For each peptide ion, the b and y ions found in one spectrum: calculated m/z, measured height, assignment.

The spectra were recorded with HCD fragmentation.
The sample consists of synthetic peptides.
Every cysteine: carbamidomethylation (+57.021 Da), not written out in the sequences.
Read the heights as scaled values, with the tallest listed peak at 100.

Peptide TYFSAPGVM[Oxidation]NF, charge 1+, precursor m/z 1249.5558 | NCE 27
166.086 [1] y1, 265.118 [2] b2, 280.129 [1] y2, 412.187 [1] b3
427.165 [6] y3, 499.219 [1] b4, 526.233 [1] y4, 570.256 [1] b5
583.254 [1] y5, 667.309 [1] b6, 680.307 [100] y6, 724.330 [1] b7
751.344 [9] y7, 823.398 [2] b8, 838.376 [1] y8, 970.434 [1] b9
985.445 [1] y9, 1084.477 [1] b10

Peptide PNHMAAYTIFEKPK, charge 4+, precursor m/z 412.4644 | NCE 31
147.113 [48] y1, 175.085 [4] b3(2+), 212.103 [4] b2, 240.605 [8] b4(2+)
244.166 [92] y2, 276.123 [16] b5(2+), 311.642 [20] b6(2+), 324.689 [21] y5(2+)
349.162 [40] b3, 372.261 [27] y3, 381.231 [9] y6(2+), 393.174 [15] b7(2+)
443.697 [19] b8(2+), 480.202 [14] b4, 501.303 [42] y4, 548.805 [4] y9(2+)
551.240 [22] b5, 622.277 [66] b6, 648.372 [100] y5, 761.456 [20] y6
785.340 [34] b7, 862.503 [8] y7, 886.388 [13] b8

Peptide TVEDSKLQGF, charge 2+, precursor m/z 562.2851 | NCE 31
166.086 [20] y1, 201.123 [100] b2, 223.108 [22] y2, 330.166 [6] b3
351.166 [5] y3, 445.193 [2] b4, 462.227 [1] y8(2+), 464.250 [5] y4
479.746 [1] b9(2+), 511.761 [1] y9(2+), 532.225 [1] b5, 592.345 [9] y5
660.320 [1] b6, 679.377 [27] y6, 773.404 [4] b7, 794.404 [28] y7
901.463 [4] b8, 923.447 [89] y8, 958.484 [1] b9, 1022.515 [2] y9

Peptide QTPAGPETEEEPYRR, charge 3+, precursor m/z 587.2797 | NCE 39
175.119 [67] y1, 230.114 [15] b2, 296.172 [22] y4(2+), 327.166 [3] b3
331.220 [3] y2, 360.693 [4] y5(2+), 425.214 [14] y6(2+), 489.736 [4] y7(2+)
540.259 [31] y8(2+), 591.336 [35] y4, 604.781 [11] y9(2+), 653.307 [48] y10(2+)
681.818 [100] y11(2+), 717.336 [88] y12(2+), 720.379 [10] y5, 765.863 [90] y13(2+)
849.421 [4] y6, 978.464 [5] y7, 1079.512 [9] y8

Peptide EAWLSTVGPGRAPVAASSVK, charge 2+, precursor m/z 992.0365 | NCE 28
147.113 [54] y1, 246.181 [29] y2, 333.213 [12] y3, 387.166 [45] b3
420.245 [18] y4, 491.282 [15] y5, 500.250 [15] b4, 742.415 [16] y16(2+)
758.441 [17] y8, 798.957 [11] y17(2+), 829.478 [16] y9, 891.997 [41] y18(2+)
927.515 [50] y19(2+), 1139.653 [40] y12, 1154.595 [12] b11, 1196.675 [100] y13
1225.632 [20] b12, 1295.743 [15] y14, 1396.791 [12] y15, 1421.754 [11] b14
1483.823 [32] y16

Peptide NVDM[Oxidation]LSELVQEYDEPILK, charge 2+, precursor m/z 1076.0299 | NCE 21
147.113 [17] y1, 214.119 [9] b2, 260.197 [22] y2, 329.146 [6] b3
373.281 [4] y3, 470.334 [80] y4, 476.181 [18] b4, 589.265 [35] b5
599.376 [24] y5, 676.297 [16] b6, 714.403 [27] y6, 805.340 [26] b7
877.467 [36] y7, 911.961 [6] y15(2+), 918.424 [44] b8, 969.474 [17] y16(2+)
1006.509 [42] y8, 1017.492 [62] b9, 1134.568 [100] y9, 1145.551 [17] b10
1233.636 [61] y10, 1274.593 [23] b11, 1346.720 [42] y11, 1437.657 [9] b12
1475.763 [20] y12, 1552.684 [8] b13, 1562.795 [44] y13, 1675.879 [13] y14
1681.726 [21] b14, 1822.914 [4] y15

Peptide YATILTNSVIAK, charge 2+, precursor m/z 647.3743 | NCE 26
147.113 [4] y1, 218.150 [10] y2, 235.108 [32] b2, 331.234 [9] y3
336.155 [32] b3, 366.716 [1] y7(2+), 423.258 [4] y8(2+), 430.302 [2] y4
449.239 [9] b4, 479.800 [2] y9(2+), 517.334 [4] y5, 530.324 [5] y10(2+)
562.324 [3] b5, 565.843 [1] y11(2+), 631.377 [15] y6, 663.371 [1] b6
732.425 [66] y7, 845.509 [100] y8, 864.446 [1] b8, 958.593 [26] y9
963.515 [1] b9, 1059.641 [35] y10, 1076.599 [1] b10, 1130.678 [7] y11
1147.636 [1] b11

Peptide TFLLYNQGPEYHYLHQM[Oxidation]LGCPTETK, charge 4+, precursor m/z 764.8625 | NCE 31
147.113 [6] y1, 248.160 [21] y2, 249.123 [100] b2, 362.207 [41] b3
377.203 [2] y3, 475.292 [5] b4, 575.304 [23] y5, 590.770 [1] y10(2+)
659.300 [10] y11(2+), 707.324 [9] y17(3+), 715.842 [2] y12(2+), 726.331 [14] y18(3+)
735.334 [6] y6, 769.017 [2] y19(3+), 774.705 [3] b19(3+), 792.356 [14] y7
797.374 [7] y13(2+), 807.032 [16] y20(3+), 861.386 [21] y21(3+), 865.903 [15] y14(2+)
899.081 [8] y22(3+), 905.440 [9] y8, 936.776 [2] y23(3+), 947.435 [13] y15(2+)
1052.475 [10] y9, 1060.482 [26] y17(2+), 1088.993 [49] y18(2+), 1153.022 [3] y19(2+)
1210.044 [14] y20(2+), 1291.576 [10] y21(2+), 1317.593 [6] y11, 1430.677 [2] y12
1593.740 [2] y13

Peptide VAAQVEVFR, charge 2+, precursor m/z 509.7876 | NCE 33
171.113 [75] b2, 175.119 [17] y1, 242.150 [12] b3, 275.653 [1] y4(2+)
322.187 [14] y2, 325.187 [2] y5(2+), 370.208 [11] b4, 389.216 [3] y6(2+)
421.256 [22] y3, 424.735 [2] y7(2+), 460.253 [1] y8(2+), 469.277 [2] b5
550.298 [63] y4, 598.320 [1] b6, 649.367 [100] y5, 777.425 [41] y6
848.462 [90] y7, 919.500 [42] y8